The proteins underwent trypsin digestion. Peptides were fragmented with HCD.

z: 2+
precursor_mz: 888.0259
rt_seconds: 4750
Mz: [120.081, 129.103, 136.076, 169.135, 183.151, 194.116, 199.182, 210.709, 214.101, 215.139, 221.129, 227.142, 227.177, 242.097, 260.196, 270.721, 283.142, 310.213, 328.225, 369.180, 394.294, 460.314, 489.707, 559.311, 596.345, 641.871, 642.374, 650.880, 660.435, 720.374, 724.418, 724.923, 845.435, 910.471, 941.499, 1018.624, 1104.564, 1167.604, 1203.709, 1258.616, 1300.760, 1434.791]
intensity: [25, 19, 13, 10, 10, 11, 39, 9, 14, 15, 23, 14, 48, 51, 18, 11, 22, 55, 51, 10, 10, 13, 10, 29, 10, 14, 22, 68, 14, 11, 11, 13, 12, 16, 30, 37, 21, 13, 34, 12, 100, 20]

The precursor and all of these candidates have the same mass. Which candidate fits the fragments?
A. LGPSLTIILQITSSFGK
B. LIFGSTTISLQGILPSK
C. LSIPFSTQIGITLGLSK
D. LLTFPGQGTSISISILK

D

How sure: 99%
Annotation: y2+ +LK at 260.196; y4+ +SI at 460.314; y6+ +SI at 660.435; y10+ at 1018.624; y12+ +GQ at 1203.709; y13+ +P at 1300.760; y13++ at 650.880; y14++ +F at 724.418; b2+ +LL at 227.177; b3+ +T at 328.225; y1-H2O+ at 129.103; y13-H2O++ at 641.871; y13-NH3++ at 642.374; b3-H2O+ at 310.213; a2+ at 199.182; int. LT at 215.139; int. PGQ at 283.142; imm. F at 120.081; y14++ 13C at 724.923